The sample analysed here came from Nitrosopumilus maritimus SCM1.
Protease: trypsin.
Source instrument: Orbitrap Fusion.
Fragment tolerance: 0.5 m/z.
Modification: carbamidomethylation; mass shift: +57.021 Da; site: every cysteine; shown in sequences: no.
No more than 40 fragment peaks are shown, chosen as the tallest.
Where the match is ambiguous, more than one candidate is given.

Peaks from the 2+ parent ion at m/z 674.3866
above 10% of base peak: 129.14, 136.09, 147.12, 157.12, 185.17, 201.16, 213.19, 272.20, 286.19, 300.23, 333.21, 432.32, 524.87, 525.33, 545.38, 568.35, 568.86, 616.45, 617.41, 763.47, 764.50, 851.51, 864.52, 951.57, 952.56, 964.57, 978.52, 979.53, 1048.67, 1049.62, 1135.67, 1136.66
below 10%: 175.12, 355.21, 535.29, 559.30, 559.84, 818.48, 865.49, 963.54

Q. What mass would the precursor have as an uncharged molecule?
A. 1346.759 Da, where the mass equals 2 times (m/z − 1.00728).

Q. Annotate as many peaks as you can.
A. 157.12 is y1-H2O+ | 175.12 is y1+ | 185.17 is a2+ | 213.19 is b2+ | 272.20 is a3+ | 300.23 is b3+ | 333.21 is y3+ | 432.32 is y4+ | 524.87 is y10++ | 545.38 is y5+ | 559.30 is y11-H2O++ | 568.35 is y11++ or b6-NH3+ | 616.45 is y6+ | 617.41 is y6+ isotope | 763.47 is y7+ | 764.50 is y7+ isotope | 864.52 is y8+ | 865.49 is y8+ isotope | 951.57 is y9+ | 952.56 is y9+ isotope | 1048.67 is y10+ | 1049.62 is y10+ isotope | 1135.67 is y11+ | 1136.66 is y11+ isotope

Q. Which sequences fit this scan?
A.
* VISPSTFAIVASR, 99%

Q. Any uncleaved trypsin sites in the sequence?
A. Count: 0.

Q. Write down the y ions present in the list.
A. y1, y3, y4, y5, y6, y7, y8, y9, y10 and y11.